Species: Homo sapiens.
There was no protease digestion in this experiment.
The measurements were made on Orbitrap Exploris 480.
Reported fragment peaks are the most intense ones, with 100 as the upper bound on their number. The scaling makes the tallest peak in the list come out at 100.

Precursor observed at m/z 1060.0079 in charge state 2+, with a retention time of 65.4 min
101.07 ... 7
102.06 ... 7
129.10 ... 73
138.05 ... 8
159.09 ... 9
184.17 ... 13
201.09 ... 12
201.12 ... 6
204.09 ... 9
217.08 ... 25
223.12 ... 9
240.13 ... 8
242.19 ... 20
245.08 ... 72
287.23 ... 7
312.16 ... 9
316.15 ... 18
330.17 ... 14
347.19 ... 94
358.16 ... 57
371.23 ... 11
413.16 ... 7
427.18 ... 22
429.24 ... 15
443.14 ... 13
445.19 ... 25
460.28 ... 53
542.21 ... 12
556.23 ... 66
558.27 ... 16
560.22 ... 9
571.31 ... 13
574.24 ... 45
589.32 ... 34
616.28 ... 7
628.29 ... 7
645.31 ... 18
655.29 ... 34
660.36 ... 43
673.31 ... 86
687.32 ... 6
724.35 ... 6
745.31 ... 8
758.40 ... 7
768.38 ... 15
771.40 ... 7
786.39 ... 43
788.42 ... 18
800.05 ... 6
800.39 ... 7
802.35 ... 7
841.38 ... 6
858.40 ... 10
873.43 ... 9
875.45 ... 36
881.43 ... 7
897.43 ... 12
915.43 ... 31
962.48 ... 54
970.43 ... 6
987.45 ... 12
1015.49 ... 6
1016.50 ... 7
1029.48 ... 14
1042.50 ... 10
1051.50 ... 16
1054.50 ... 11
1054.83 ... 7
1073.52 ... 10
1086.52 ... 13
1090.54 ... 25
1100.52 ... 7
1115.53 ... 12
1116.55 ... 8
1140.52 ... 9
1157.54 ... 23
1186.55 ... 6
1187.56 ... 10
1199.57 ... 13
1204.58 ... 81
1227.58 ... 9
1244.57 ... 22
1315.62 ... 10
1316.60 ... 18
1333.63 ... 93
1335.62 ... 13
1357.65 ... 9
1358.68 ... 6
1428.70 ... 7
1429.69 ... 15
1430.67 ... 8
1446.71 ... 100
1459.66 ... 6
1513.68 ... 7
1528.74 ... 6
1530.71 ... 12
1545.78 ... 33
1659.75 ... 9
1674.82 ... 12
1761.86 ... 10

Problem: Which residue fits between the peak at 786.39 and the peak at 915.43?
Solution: Spacing 129.04 -> glutamate (E), residue mass 129.04.

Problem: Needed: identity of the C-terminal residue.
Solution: Alanine [A].

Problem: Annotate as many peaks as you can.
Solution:
y_13	1446.71
y_3	347.19
y_12	1333.63
b_6	673.31
y_11	1204.58
b_2	245.08
b_5-18	556.23
b_3	358.16
y_9	962.48
y_4	460.28
b_5	574.24
y_6	660.36
b_7	786.39
y_8	875.45
y_5	589.32
b_6-18	655.29
y_14	1545.78
b_8	915.43
a_2	217.08
b_4	445.19
y_10	1090.54
b_10	1157.54
b_11	1244.57
b_4-18	427.18
internal LK	242.19
y_12-17	1316.60
y_7	788.42
a_6	645.31
internal SEV	316.15
precursor-17(2+)	1051.50
internal LSEV	429.24
y_13-17	1429.69
b_7-18	768.38
b_9	1029.48
a_3	330.17
y_5-18	571.31
y_2-18	201.09
b_8-18	897.43
y_15	1674.82
b_14	1530.71
internal ELK	371.23
y_12-18	1315.62
y_16	1761.86
y_10-17	1073.52
y_11-17	1187.56
b_15	1659.75
b_10-17	1140.52
a_7	758.40
immonium E	102.06
immonium Q	101.07
y_13-18	1428.70
b_14-17	1513.68
y_16(2+)	881.43
internal LS	201.12
b_18(2+)	1015.49
b_13	1459.66

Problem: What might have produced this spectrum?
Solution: DELSEVLENQSSQAELKEA (confidence 99%)

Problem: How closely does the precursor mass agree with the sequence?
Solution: Taking 1060.0055 as the calculated m/z, the error equals +2.3 ppm.

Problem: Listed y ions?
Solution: y3, y4, y5, y6, y7, y8, y9, y10, y11, y12, y13, y14, y15 and y16.

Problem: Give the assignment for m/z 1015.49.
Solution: m/z 1015.49 is assigned as b_18(2+), that is, the first 18 residues (DELSEVLENQSSQAELKE), charge 2+.

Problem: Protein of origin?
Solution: Chromogranin-A (CHGA, P10645), residues 102 to 120.